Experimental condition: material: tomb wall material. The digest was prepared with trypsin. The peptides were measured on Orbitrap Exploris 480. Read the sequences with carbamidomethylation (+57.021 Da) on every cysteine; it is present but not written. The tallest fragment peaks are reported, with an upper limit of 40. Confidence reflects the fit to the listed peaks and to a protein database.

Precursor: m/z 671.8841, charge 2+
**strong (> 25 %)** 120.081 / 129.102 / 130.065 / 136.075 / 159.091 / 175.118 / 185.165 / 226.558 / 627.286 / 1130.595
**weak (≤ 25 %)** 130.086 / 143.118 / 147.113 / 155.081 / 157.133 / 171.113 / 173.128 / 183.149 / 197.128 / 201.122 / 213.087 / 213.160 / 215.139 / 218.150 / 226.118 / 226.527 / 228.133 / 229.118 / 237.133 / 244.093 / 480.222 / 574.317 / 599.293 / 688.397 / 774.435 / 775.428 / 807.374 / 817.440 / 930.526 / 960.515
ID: VLAELETALEVR (prob. 90%)
Molecular formula: C59H103N15O20 | Precursor mass error: +2.4 ppm | Backbone bonds with an ion: 5 of 11 | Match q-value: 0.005
Ions assigned: 175.118 [y1] | 688.397 [y6] | 817.440 [y7] | 930.526 [y8] | 1130.595 [y10] | 213.160 [b2] | 185.165 [a2]